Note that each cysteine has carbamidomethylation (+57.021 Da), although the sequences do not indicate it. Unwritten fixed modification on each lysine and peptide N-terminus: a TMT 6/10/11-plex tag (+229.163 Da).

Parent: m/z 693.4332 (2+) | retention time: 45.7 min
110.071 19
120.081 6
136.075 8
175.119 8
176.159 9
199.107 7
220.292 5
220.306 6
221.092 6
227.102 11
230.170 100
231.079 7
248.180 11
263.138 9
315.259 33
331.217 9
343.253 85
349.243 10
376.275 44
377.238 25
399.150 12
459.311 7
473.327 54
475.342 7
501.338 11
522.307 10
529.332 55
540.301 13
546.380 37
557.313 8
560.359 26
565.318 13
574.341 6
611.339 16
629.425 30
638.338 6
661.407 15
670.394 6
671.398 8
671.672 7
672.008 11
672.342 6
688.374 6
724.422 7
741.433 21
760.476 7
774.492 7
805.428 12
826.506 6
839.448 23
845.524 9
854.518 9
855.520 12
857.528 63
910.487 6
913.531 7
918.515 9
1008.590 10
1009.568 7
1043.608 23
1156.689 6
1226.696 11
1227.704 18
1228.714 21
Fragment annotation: 376.275 -> y1, 473.327 -> y2, 560.359 -> y3, 760.476 -> y5, 857.528 -> y6, 1043.608 -> y7, 522.307 -> y7++, 343.253 -> b1, 529.332 -> b2, 826.506 -> b5, 913.531 -> b6, 315.259 -> a1, 501.338 -> a2, 230.170 -> cleaved tag
Possible identities:
1. IWPSISPK, probability 99%
Modifications: only the fixed ones
Chemical formula: C61[13C]8H110N12[15N]2O15
Monoisotopic mass: 1384.8484 Da
Precursor error: +2.5 ppm
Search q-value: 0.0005
Precursor neutral mass: 1384.852 Da
Residues the ladder does not order: S4-I5
Likely interfering peptide: FYAIDAVK (2+, m/z 692.91): 475.342 -> y2, 540.301 -> b2, 546.380 -> y3, 611.339 -> b3, 661.407 -> y4, 724.422 -> b4, 774.492 -> y5, 839.448 -> b5, 845.524 -> y6, 910.487 -> b6, 1008.590 -> y7

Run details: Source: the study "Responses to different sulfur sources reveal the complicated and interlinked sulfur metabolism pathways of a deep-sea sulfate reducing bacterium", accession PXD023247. Sampled organism(s): Oceanidesulfovibrio marinus. Sample details: run type: fraction series; strain: CS1; material: cells. Digestion was done with trypsin. The mass spectrometer used was Q Exactive Plus, with HCD as the fragmentation method.